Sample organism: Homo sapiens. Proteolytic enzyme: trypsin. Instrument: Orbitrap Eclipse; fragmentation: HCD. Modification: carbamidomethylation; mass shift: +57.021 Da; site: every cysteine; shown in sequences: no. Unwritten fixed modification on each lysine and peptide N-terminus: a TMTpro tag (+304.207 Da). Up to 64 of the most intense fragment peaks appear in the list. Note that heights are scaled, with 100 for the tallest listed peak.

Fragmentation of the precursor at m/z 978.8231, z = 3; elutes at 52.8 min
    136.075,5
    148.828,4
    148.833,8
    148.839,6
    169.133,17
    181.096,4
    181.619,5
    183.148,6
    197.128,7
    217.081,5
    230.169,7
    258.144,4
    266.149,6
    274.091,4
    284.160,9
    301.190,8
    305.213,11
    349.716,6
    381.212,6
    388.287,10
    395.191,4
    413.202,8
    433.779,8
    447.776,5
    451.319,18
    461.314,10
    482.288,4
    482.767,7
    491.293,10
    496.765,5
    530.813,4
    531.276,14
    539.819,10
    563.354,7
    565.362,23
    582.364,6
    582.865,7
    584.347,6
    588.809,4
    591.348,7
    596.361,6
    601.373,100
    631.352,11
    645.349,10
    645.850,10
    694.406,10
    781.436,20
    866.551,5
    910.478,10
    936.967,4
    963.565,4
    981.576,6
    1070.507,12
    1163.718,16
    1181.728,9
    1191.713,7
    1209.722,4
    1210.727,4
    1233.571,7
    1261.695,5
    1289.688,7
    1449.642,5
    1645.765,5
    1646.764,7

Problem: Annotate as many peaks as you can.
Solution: y1 +K (451.319), y2 +N (565.362), y3 +E (694.406), y4 +S (781.436), y5 +E (910.478), y6 +C (1070.507), y7 +Y (1233.571), y9 +SE (1449.642), y11 +PV (1645.765), b1 +R (461.314), b6++ (496.765), b8++ +SP (588.809), b9 +I (1289.688), b9++ (645.349), b3-H3PO4 (601.373), b3-H3PO4++ (301.190), b4-H3PO4++ (349.716), b6-H3PO4++ (447.776), b7-H3PO4 (981.576), b7-H3PO4++ (491.293), b7-H2O++ (531.276), b8-H3PO4++ (539.819), b9-H3PO4 (1191.713), b9-H3PO4++ (596.361), a9 (1261.695), int(PV-CO) (169.133), int(PV) (197.128), int(SE) (217.081), int(PVS-H2O) (266.149), int(PVS) (284.160), int(PPVS) (381.212), int(PVSE) (413.202), int(PPVSPI) (591.348), imm Y (136.075), whole tag (305.213), b9++ 13C (645.850), y11 13C (1646.764)

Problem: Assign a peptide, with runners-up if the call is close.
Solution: RAS[Phospho]PPVSPIPVSEYCESENK (almost certain)

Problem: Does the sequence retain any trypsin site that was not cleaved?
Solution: 1 altogether: after R1.

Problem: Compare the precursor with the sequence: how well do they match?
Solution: The calculated m/z is 978.8236, so the error is -0.6 ppm.

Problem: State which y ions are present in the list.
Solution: y1, y2, y3, y4, y5, y6, y7, y9 and y11.

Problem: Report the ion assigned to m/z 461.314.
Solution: m/z 461.314 represents b1, namely the first residue (R), charge 1+.